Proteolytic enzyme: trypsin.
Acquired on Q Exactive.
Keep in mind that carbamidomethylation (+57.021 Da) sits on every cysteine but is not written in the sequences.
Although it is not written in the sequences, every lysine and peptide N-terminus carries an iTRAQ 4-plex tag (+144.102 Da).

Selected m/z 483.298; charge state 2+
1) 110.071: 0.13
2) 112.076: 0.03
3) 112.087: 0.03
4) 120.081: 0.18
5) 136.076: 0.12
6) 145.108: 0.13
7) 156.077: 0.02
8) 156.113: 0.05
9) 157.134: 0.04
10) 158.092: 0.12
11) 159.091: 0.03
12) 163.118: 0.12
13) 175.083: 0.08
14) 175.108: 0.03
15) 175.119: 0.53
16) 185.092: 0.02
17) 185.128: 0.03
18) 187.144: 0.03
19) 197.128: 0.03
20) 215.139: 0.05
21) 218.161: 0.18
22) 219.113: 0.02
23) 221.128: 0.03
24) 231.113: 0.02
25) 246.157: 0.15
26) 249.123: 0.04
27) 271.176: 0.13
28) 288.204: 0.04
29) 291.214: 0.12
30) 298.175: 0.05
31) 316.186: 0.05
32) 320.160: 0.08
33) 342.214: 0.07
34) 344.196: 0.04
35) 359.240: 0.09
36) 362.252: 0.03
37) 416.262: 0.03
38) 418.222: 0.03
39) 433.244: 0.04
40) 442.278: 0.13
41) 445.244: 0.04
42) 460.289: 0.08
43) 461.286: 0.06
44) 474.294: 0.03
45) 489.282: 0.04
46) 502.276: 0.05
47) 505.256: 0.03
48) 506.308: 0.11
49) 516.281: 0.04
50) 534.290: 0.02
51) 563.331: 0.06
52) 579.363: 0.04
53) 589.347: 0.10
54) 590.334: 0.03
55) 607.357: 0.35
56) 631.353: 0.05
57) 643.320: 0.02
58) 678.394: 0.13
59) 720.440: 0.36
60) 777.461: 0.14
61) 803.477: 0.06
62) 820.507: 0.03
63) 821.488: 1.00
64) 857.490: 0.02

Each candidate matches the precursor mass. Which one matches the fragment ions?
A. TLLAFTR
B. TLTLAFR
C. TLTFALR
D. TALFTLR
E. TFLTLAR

C, i.e. TLTFALR.

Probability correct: 99%
Fragment assignments: 112.087 is immonium R-NH3 | 120.081 is immonium F | 145.108 is whole tag | 157.134 is internal AL-CO | 158.092 is y1-NH3+ | 175.119 is y1+ | 185.128 is internal AL | 187.144 is internal LT-CO | 197.128 is internal LT-H2O | 215.139 is internal LT | 218.161 is a1+ | 219.113 is internal FA | 221.128 is internal TF-CO | 231.113 is internal TF-H2O | 246.157 is b1+ | 249.123 is internal TF | 271.176 is y2-NH3+ | 288.204 is y2+ | 320.160 is internal TFA | 342.214 is y3-NH3+ | 359.240 is b2+ | 433.244 is internal LTFA | 442.278 is b3-H2O+ | 460.289 is b3+ | 474.294 is precursor-H2O++ | 489.282 is y4-NH3+ | 506.308 is y4+ | 579.363 is a4+ | 589.347 is b4-H2O+ | 590.334 is y5-NH3+ | 607.357 is b4+ | 678.394 is b5+ | 720.440 is y6+